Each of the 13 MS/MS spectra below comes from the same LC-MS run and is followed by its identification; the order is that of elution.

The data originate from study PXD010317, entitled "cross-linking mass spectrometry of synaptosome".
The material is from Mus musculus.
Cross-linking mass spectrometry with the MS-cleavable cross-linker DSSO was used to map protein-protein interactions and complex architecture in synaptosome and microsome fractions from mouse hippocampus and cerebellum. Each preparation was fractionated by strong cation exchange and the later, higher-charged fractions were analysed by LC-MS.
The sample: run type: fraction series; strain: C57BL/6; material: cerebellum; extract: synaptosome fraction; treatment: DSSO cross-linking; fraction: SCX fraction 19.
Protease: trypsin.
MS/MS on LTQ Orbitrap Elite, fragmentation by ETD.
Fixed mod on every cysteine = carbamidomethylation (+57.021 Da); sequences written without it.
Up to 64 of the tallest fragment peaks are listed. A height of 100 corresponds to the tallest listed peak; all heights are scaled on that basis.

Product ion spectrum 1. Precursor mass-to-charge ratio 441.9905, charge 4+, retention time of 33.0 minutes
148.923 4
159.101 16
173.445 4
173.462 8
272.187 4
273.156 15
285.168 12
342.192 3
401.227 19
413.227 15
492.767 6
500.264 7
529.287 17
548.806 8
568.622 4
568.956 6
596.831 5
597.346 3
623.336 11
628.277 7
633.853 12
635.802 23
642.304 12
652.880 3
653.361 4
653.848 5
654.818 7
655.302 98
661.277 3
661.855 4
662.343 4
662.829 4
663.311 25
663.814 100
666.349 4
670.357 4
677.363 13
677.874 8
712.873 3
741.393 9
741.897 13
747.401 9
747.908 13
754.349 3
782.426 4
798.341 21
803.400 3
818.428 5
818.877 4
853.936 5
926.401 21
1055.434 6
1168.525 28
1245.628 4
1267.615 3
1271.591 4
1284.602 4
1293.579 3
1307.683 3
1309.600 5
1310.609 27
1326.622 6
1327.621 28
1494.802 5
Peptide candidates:
1. TPGNPVSSARKPGSAGGPK 0.90
Modified residues: none
Precursor error: +2.9 ppm
Bond coverage: 8 of 18
Assignments: c(3) (273.16) | z(3) (285.17) | z(4) (342.19) | z(5) (413.23) | c(10)++ (492.77) | z(6) (500.26) | z(12)++ (548.81) | c(13)++ (633.85) | c(7) (670.36) | c(14)++ (677.36) | c(15)++ (712.87) | c(16)++ (741.39) | c(16)++ 13C (741.90) | z(16)++ (747.40) | z(16)++ 13C (747.91) | z(9) (782.43) | c(18)++ (818.43) | z(16)+H (1494.80)

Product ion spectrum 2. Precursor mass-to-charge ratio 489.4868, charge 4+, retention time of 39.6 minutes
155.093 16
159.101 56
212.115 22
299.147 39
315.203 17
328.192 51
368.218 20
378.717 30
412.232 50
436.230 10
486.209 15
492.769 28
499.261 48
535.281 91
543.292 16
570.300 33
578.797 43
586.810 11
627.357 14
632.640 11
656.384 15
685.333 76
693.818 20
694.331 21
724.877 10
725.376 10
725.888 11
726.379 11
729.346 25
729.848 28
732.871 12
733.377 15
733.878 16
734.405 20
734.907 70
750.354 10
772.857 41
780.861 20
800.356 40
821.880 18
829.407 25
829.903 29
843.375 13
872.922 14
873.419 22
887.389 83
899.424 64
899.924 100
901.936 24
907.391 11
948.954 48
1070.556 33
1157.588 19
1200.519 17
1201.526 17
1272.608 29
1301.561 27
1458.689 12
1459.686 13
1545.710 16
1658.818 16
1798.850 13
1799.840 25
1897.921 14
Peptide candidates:
1. HGSLSADDSTPDTSPGVRR 0.99
Modified residues: none
Precursor error: +2.1 ppm
Bond coverage: 14 of 18
Assignments: c(1) (155.09) | z(1) (159.10) | c(2) (212.12) | c(3) (299.15) | z(2) (315.20) | z(6)++ (328.19) | z(7)++ (378.72) | c(4) (412.23) | z(8)++ (436.23) | c(5) (499.26) | z(10)++ (535.28) | c(6) (570.30) | z(11)++ (578.80) | z(6)+H (656.38) | c(7) (685.33) | z(13)++ (693.82) | z(14)++ (729.35) | z(14)++ 13C (729.85) | z(15)++ (772.86) | c(8) (800.36) | z(16)++ (829.41) | z(16)++ 13C (829.90) | z(17)++ (872.92) | z(17)++ 13C (873.42) | c(9) (887.39) | c(18)++ (899.42) | c(18)++ 13C (899.92) | z(10)+H (1070.56) | z(11)+H (1157.59) | c(12) (1200.52) | c(12) 13C (1201.53) | c(13) (1301.56) | z(14)+H (1458.69) | z(14)+H 13C (1459.69) | z(15)+H (1545.71)

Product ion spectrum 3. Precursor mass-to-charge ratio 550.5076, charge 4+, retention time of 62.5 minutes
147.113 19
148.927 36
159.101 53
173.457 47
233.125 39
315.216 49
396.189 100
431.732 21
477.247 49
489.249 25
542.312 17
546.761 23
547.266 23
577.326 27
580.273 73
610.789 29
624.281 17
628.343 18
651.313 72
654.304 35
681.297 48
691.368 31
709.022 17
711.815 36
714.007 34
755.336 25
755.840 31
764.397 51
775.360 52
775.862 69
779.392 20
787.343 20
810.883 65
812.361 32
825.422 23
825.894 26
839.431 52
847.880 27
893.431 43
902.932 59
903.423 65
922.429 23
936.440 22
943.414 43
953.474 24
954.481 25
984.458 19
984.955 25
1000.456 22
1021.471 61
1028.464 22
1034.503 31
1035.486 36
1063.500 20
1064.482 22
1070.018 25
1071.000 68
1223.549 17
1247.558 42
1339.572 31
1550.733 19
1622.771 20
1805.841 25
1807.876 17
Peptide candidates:
1. KDPNGVHPDDQSDSNASFLR 0.95
Modified residues: none
Precursor error: +1.1 ppm
Bond coverage: 11 of 19
Assignments: z(1) (159.10) | c(8)++ (431.73) | c(9)++ (489.25) | c(10)++ (546.76) | c(10)++ 13C (547.27) | z(5) (577.33) | c(11)++ (610.79) | c(6) (628.34) | c(12)++ (654.30) | z(6) (691.37) | c(13)++ (711.82) | c(14)++ (755.34) | c(14)++ 13C (755.84) | c(7)-H (764.40) | c(15)++ (812.36) | c(16)++ (847.88) | z(8) (893.43) | c(19)++ (1021.47) | z(11) (1223.55)

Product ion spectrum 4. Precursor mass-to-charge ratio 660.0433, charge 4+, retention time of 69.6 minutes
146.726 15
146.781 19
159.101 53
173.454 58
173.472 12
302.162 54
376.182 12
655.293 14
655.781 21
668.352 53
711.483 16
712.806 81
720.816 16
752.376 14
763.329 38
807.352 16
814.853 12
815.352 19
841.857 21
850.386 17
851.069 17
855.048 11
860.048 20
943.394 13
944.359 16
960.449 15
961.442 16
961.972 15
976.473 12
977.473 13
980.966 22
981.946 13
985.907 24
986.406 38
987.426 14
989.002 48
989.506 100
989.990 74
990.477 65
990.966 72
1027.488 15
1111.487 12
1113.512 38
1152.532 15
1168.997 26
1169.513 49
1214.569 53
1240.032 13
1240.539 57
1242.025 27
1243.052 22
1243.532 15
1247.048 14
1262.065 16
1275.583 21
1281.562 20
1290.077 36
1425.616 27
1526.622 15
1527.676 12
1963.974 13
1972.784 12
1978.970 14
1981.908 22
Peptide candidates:
1. HFAPPTTPCSTDVCDSDYAPSRR 0.90
Modified residues: only the fixed ones
Precursor error: +2.2 ppm
Bond coverage: 6 of 22
Assignments: z(1) (159.10) | c(2) (302.16) | z(11)++ (655.29) | c(6) (668.35) | z(12)++ (712.81) | z(13)++ (763.33) | z(17)++ (985.91) | z(17)++ 13C (986.41) | c(10) (1113.51) | z(21)++ (1169.00) | c(11) (1214.57) | c(22)++ (1240.54) | z(12)+H (1425.62)

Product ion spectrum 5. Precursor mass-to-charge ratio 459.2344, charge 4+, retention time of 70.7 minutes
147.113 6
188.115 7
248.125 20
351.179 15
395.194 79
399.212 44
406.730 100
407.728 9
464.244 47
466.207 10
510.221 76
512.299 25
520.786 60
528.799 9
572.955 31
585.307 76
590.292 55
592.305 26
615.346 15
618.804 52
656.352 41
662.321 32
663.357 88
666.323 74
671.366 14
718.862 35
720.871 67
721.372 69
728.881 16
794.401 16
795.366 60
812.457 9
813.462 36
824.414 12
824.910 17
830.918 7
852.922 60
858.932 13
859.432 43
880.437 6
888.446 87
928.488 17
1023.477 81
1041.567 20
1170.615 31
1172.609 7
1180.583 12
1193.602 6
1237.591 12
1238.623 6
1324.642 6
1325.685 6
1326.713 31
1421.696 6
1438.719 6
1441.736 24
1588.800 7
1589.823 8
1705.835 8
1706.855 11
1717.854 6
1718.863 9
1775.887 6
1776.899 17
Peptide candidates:
1. TEFDRELDRGSLNPGK 0.99
Modified residues: none
Precursor error: +3.7 ppm
Bond coverage: 14 of 15
Assignments: y(1) (147.11) | z(2) (188.12) | c(2) (248.13) | c(3) (395.19) | z(4) (399.21) | z(8)++ (406.73) | z(9)++ (464.24) | c(4) (510.22) | z(5) (512.30) | z(10)++ (520.79) | z(15)+++ (572.96) | z(11)++ (585.31) | c(9)++ (590.29) | y(6) (615.35) | c(10)++ (618.80) | z(7) (656.35) | c(11)++ (662.32) | z(12)++ (663.36) | c(5) (666.32) | c(12)++ (718.86) | z(13)++ (720.87) | z(13)++ 13C (721.37) | z(14)++ (794.40) | c(6) (795.37) | z(8) (812.46) | z(8)+H (813.46) | c(14)++ (824.41) | c(14)++ 13C (824.91) | c(15)++ (852.92) | z(15)++ (858.93) | z(9)+H (928.49) | c(8) (1023.48) | z(10)+H (1041.57) | z(11)+H (1170.62) | z(12)+H (1326.71) | z(13)+H (1441.74) | z(15)+H (1717.85) | z(15)+H 13C (1718.86)

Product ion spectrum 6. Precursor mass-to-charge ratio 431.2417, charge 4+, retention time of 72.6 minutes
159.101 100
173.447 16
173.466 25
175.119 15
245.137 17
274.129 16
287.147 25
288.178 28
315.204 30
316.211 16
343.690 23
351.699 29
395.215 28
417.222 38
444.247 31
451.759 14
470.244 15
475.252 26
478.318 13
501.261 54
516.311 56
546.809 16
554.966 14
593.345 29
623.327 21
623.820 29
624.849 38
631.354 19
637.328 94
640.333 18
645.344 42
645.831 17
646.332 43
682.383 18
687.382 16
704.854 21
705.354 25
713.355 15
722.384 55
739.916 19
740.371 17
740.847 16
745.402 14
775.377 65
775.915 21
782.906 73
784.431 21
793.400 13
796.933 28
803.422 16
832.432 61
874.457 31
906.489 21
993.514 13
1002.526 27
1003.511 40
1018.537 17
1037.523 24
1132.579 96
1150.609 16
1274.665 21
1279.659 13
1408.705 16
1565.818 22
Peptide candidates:
1. GVSVDRNGHIIVVDNK 0.90
Modified residues: none
Precursor error: +9.1 ppm
Bond coverage: 7 of 15
Assignments: z(2) (245.14) | c(9)++ (470.24) | c(5) (475.25) | z(10)++ (546.81) | z(11)++ (624.85) | c(6) (631.35) | c(13)++ (682.38) | c(14)++ (739.92) | c(7) (745.40) | c(15)++ (796.93)

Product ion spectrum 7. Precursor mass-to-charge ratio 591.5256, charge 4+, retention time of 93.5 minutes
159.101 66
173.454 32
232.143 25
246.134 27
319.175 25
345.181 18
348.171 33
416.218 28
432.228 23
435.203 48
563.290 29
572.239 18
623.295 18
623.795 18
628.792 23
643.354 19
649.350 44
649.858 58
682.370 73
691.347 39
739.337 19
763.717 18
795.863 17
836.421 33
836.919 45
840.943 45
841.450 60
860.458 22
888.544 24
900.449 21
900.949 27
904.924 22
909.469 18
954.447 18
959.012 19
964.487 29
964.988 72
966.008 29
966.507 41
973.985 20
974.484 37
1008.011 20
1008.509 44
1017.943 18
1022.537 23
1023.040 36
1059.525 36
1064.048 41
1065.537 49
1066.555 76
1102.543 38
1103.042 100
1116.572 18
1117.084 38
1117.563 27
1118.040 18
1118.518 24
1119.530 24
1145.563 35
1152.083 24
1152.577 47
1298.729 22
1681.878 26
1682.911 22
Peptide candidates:
1. EYFDYVREHYGNAM[Oxidation]QPSIK 0.90
Modified residues: oxidation on M14
Precursor error: +1.9 ppm
Bond coverage: 5 of 18
Assignments: c(4) (572.24) | z(11)++ (623.30) | z(11)++ 13C (623.80) | c(9)++ (628.79) | c(12)++ (795.86) | z(16)++ (954.45) | c(8) (1119.53)

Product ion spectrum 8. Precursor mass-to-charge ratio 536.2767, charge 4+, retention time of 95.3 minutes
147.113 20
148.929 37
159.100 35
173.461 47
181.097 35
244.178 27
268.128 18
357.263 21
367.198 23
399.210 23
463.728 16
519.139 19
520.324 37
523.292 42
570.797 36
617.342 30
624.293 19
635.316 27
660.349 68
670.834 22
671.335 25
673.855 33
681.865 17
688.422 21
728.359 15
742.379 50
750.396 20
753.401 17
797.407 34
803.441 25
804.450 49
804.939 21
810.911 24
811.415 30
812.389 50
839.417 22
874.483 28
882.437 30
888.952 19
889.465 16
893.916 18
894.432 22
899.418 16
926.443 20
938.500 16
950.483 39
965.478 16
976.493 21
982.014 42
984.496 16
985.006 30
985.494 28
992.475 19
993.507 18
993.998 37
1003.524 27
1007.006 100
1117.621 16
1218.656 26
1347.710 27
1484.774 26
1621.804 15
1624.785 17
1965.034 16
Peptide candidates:
1. YSVVGHHETLEADAPYILK 0.99
Modified residues: none
Precursor error: -0.8 ppm
Bond coverage: 16 of 18
Assignments: y(1) (147.11) | c(1) (181.10) | z(2) (244.18) | c(2) (268.13) | z(3) (357.26) | c(3) (367.20) | c(7)++ (399.21) | c(8)++ (463.73) | z(4) (520.32) | c(5) (523.29) | c(10)++ (570.80) | c(11)++ (635.32) | c(6) (660.35) | c(12)++ (670.83) | c(12)++ 13C (671.34) | z(12)++ (673.86) | z(6) (688.42) | c(13)++ (728.36) | z(13)++ (742.38) | c(7) (797.41) | z(7) (803.44) | z(7)+H (804.45) | z(14)++ (810.91) | z(14)++ 13C (811.42) | c(15)++ (812.39) | z(15)++ (839.42) | z(8) (874.48) | z(16)++ (888.95) | c(16)++ (893.92) | c(8) (926.44) | z(17)++ (938.50) | c(17)++ (950.48) | z(18)++ (982.01) | z(9) (1003.52) | c(18)++ (1007.01) | z(10)+H (1117.62) | z(11)+H (1218.66) | z(12)+H (1347.71) | z(13)+H (1484.77)

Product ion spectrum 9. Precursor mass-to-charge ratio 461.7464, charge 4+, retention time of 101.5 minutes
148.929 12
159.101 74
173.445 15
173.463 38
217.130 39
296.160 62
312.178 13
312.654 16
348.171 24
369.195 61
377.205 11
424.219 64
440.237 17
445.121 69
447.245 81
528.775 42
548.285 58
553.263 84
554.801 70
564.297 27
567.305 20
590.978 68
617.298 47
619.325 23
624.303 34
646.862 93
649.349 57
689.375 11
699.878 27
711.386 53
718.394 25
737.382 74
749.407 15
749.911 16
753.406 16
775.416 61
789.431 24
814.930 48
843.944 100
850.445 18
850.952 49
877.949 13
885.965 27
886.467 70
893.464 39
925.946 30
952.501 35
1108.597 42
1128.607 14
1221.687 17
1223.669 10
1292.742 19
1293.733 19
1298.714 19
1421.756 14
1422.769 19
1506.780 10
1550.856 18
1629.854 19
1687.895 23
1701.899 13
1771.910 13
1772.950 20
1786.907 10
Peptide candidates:
1. GAAMVTAVAYRLAEQHR 0.99
Modified residues: none
Precursor error: +2.3 ppm
Bond coverage: 16 of 16
Assignments: z(1) (159.10) | c(3) (217.13) | z(2) (296.16) | y(2) (312.18) | z(5)++ (312.65) | c(4) (348.17) | z(6)++ (369.20) | z(3) (424.22) | y(3) (440.24) | c(5) (447.25) | z(8)++ (528.78) | c(6) (548.29) | z(4) (553.26) | c(11)++ (554.80) | z(9)++ (564.30) | z(15)+++ (567.31) | z(16)+++ (590.98) | c(7) (619.33) | z(5) (624.30) | c(13)++ (646.86) | z(11)++ (649.35) | z(12)++ (699.88) | c(14)++ (711.39) | c(8) (718.39) | z(6) (737.38) | z(13)++ (749.41) | z(13)++ 13C (749.91) | y(6) (753.41) | c(15)++ (775.42) | c(9) (789.43) | z(14)++ (814.93) | c(16)++ (843.94) | z(15)++ (850.45) | z(16)++ (885.97) | c(10) (952.50) | c(11) (1108.60) | c(12) (1221.69) | c(14) (1421.76) | c(14) 13C (1422.77) | z(14)+H (1629.85)

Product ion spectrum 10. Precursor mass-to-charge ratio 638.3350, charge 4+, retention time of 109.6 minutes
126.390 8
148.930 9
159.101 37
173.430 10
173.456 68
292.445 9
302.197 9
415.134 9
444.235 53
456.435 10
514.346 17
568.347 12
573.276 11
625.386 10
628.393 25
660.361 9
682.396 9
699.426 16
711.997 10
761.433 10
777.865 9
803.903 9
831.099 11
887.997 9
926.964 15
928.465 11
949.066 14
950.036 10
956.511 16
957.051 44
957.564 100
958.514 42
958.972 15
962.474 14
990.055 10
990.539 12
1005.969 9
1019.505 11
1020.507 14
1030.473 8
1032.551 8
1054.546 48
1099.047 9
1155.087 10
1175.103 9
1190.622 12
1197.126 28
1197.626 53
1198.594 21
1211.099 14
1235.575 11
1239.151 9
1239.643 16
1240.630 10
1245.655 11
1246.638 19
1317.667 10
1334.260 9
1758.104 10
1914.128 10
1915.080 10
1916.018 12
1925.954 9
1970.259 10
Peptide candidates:
1. NILRNALVSHLDGTTPVCEDIGR 0.90
Modified residues: only the fixed ones
Precursor error: +3.5 ppm
Bond coverage: 9 of 22
Assignments: z(1) (159.10) | z(4) (444.24) | c(4) (514.35) | c(10)++ (568.35) | z(5) (573.28) | c(5) (628.39) | c(18)+++ (660.36) | c(12)++ (682.40) | c(6) (699.43) | c(14)++ (761.43) | z(17)++ (926.96) | z(18)++ (962.47) | z(19)++ (1019.51) | z(9) (1030.47) | c(19)++ (1054.55) | c(22)++ (1197.13) | c(22)++ 13C (1197.63)

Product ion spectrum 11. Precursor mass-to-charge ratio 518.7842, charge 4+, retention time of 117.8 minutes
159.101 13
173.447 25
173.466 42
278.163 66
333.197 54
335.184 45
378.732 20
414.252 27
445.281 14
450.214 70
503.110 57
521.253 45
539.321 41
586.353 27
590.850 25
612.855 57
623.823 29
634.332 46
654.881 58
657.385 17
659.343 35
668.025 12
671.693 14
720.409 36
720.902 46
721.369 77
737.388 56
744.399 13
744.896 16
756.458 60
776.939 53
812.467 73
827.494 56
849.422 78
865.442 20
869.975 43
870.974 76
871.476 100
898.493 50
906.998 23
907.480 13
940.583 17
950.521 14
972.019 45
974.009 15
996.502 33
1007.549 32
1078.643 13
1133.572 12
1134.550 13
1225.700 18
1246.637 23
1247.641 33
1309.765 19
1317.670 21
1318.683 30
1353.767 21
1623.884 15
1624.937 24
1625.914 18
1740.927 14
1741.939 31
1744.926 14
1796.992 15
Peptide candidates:
1. LMARPAVALHFQSIADGFK 0.99
Modified residues: none
Precursor error: +1.9 ppm
Bond coverage: 15 of 18
Assignments: z(2) (278.16) | c(3) (333.20) | z(3) (335.18) | c(7)++ (378.73) | c(8)++ (414.25) | z(4) (450.21) | z(5) (521.25) | c(10)++ (539.32) | c(5) (586.35) | c(11)++ (612.86) | z(11)++ (623.82) | z(6) (634.33) | c(6) (657.39) | z(12)++ (659.34) | c(13)++ (720.41) | z(7) (721.37) | y(7) (737.39) | z(14)++ (744.40) | z(14)++ 13C (744.90) | c(7) (756.46) | c(14)++ (776.94) | c(15)++ (812.47) | c(8) (827.49) | z(8) (849.42) | y(8) (865.44) | c(16)++ (869.98) | z(16)++ (870.97) | z(16)++ 13C (871.48) | c(17)++ (898.49) | c(9) (940.58) | c(18)++ (972.02) | z(9) (996.50) | z(10) (1133.57) | z(11) (1246.64) | z(11)+H (1247.64) | z(12) (1317.67) | z(12)+H (1318.68) | c(15) (1623.88) | z(16) (1740.93) | z(16)+H (1741.94)

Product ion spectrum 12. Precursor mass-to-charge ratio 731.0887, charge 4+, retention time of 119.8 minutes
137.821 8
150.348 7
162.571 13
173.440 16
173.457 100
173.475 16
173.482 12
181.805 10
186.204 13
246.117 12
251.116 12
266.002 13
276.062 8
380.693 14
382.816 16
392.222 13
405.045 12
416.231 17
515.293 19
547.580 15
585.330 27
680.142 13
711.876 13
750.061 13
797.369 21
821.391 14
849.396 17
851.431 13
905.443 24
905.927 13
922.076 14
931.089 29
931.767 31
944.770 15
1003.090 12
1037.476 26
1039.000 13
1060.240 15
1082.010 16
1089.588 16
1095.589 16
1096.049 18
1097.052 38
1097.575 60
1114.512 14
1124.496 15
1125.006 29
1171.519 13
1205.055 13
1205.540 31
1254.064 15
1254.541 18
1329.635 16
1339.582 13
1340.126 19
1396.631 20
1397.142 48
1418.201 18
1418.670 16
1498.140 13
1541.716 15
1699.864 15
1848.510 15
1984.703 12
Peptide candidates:
1. NWWNCIVTTHGPPPMAGHSSCVIGDK 0.90
Modified residues: only the fixed ones
Precursor error: +1.7 ppm
Bond coverage: 9 of 25
Assignments: z(2) (246.12) | z(4) (416.23) | z(5) (515.29) | z(16)++ (797.37) | z(8) (849.40) | z(25)+++ (931.09) | c(18)++ (1037.48) | z(11) (1114.51) | c(20)++ (1124.50) | c(20)++ 13C (1125.01) | c(22)++ (1254.06) | c(10) (1329.64) | c(25)++ (1396.63) | c(25)++ 13C (1397.14)

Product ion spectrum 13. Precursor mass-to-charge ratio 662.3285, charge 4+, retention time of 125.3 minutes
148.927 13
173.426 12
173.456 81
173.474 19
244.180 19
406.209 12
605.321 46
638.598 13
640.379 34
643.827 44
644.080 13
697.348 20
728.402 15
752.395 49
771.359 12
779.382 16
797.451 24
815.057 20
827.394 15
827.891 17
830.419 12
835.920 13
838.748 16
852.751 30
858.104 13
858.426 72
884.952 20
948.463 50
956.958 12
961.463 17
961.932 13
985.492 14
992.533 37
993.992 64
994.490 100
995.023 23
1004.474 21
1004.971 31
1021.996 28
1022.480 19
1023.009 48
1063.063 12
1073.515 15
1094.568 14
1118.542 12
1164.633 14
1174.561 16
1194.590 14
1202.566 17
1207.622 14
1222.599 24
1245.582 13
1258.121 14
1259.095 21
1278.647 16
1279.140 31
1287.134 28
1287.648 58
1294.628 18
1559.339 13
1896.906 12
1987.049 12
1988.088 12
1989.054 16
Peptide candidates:
1. GCTLRFELLGCELHGCSEPLGLK 0.90
Modified residues: only the fixed ones
Precursor error: +3.2 ppm
Bond coverage: 9 of 22
Assignments: z(2) (244.18) | c(5) (605.32) | z(6) (640.38) | c(6) (752.40) | z(15)++ (827.39) | z(15)++ 13C (827.89) | z(22)+++ (858.43) | z(17)++ (948.46) | c(17)++ (1004.47) | c(17)++ 13C (1004.97) | z(18)++ (1022.00) | c(10) (1164.63) | z(11) (1194.59) | c(21)++ (1202.57) | c(22)++ (1259.10) | z(22)++ (1287.13)